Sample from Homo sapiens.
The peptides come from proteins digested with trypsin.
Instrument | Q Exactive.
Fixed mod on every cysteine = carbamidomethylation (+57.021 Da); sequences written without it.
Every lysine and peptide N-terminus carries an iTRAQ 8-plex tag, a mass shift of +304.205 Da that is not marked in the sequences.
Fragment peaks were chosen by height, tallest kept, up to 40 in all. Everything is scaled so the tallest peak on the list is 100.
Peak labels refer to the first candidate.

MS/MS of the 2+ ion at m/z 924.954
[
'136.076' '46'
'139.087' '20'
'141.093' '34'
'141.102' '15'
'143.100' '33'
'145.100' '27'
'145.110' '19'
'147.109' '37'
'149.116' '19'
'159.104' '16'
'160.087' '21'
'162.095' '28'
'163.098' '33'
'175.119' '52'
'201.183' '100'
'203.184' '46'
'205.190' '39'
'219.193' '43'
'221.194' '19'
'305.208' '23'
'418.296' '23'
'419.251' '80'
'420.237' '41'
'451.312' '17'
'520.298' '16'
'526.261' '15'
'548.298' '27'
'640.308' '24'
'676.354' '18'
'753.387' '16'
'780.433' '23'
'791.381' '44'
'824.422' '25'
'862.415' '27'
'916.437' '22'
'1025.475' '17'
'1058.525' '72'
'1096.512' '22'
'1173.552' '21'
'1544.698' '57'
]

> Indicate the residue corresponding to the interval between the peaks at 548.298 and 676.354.
Gap 128.056: glutamine (Q), residue mass 128.059.

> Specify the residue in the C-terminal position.
Arginine (R)

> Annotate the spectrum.
y1 (175.12), y4 (526.26), y5 (640.31), y6 (753.39), y7 (824.42), y9 (1058.53), y10 (1173.55), b1 (419.25), b2 (548.30), b3 (676.35), b4 (791.38), b5 (862.42), b6 (1025.48), b7 (1096.51), a2 (520.30), precursor-NH3++ (916.44), Imm-Y (136.08)

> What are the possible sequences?
NEQDAYAINSYTR
Conf.: 0.99

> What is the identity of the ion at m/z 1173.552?
Ion y10 is the peak at m/z 1173.552: the last 10 residues (DAYAINSYTR), charge 1+.